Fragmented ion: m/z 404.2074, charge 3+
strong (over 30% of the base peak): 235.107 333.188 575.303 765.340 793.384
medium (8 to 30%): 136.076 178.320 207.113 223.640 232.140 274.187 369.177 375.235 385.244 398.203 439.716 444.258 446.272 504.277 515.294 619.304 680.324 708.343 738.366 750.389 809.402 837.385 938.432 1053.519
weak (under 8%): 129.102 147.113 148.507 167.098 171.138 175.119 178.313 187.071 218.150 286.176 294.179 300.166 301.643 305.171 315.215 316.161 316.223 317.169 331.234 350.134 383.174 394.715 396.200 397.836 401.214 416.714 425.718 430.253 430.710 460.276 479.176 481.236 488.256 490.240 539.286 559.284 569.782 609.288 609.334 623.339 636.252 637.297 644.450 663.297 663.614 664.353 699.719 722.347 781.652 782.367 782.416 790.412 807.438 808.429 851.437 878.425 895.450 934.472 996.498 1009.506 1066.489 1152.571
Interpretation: KQTEDYITGR [99%]
Elemental formula: C51H83N15O19 | Theoretical neutral mass: 1209.5990 Da | Precursor mass error: +1.2 ppm | Cleavages seen: 9 of 9 | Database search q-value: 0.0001 | Measured neutral mass: 1209.600 Da | Order not fixed by the main ion series: none
Peaks accounted for: imm. Y 136.076 | y3²⁺ 167.098 | y1 175.119 | y4²⁺ 223.640 | y2 232.140 | c2 274.187 | b5²⁺ 301.643 | y5²⁺ 305.171 | y3-NH3 316.161 | z3 317.169 | y3 333.188 | c3 375.235 | b6²⁺ 383.174 | parent-H2O³⁺ 398.203 | z4 430.253 | b7-H2O²⁺ 430.710 | b7²⁺ 439.716 | y4 446.272 | b8-H2O²⁺ 481.236 | b8²⁺ 490.240 | c4 504.277 | y5 609.334 | c5 619.304 | z6 708.343 | b6 765.340 | c6 782.367 | z7 837.385 | b7 878.425 | c7 895.450 | z8 938.432 | c8 996.498 | c9 1053.519 | z9 1066.489
Likely interfering peptide: AYDEIAK (2+, m/z 405.21): y1 147.113 | y2 218.150 | b2 235.107 | y3 331.234 | b3 350.134 | y4 460.276 | b4 479.176 | y5 575.303 | b6 663.297 | y6 738.366

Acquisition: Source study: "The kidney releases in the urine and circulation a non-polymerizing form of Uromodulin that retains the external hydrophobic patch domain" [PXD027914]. Recorded for this sample: organism: Homo sapiens; method: Orbitrap Fusion Lumos, trypsin digest, EThcD. Enzymatic digestion was performed using trypsin. The method of fragmentation was EThcD.